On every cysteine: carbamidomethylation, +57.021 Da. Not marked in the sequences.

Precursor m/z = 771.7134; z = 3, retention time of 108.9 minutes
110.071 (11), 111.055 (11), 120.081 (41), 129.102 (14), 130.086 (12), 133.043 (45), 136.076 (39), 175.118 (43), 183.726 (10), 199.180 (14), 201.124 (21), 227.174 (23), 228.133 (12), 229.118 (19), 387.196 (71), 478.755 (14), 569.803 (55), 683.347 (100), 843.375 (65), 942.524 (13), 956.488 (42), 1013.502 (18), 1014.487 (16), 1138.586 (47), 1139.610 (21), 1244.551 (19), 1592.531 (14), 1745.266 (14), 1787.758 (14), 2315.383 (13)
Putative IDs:
1. ILTSQDVQALACGLCPAQPDR, probability 90%
Modified residues: only the fixed ones; Chemical formula: C96H161N29O33S2; Theoretical neutral mass: 2312.1253 Da; Precursor error: -3.0 ppm; Intensity explained: 51%; Protein match: Separin (Espl1, P60330); Protein's organism: Mus musculus; Observed mass: 2312.118 Da; Order not shown by the fragments: T3-A9, A11-L14, P16-Q18, P19-D20
Ions assigned: 683.347 -> y6; 387.196 -> y3; 843.375 -> y7; 133.043 -> immonium C(cam); 175.118 -> y1; 956.488 -> b9; 227.174 -> b2; 1244.551 -> y11; 199.180 -> a2; 228.133 -> internal VQ

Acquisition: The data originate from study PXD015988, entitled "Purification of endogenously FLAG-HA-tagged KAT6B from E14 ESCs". Sample source (organism): Mus musculus. Sample details: strain: E14 embryonic stem cells; material: nuclear extract; genotype: endogenous N-terminal FLAG-HA-tagged Kat6b; treatment: FLAG affinity purification, bait KAT6B; extract: anti-FLAG pull-down eluate, in-gel trypsin digest. Protease used: trypsin. Run on Orbitrap Fusion Lumos, fragmented with HCD.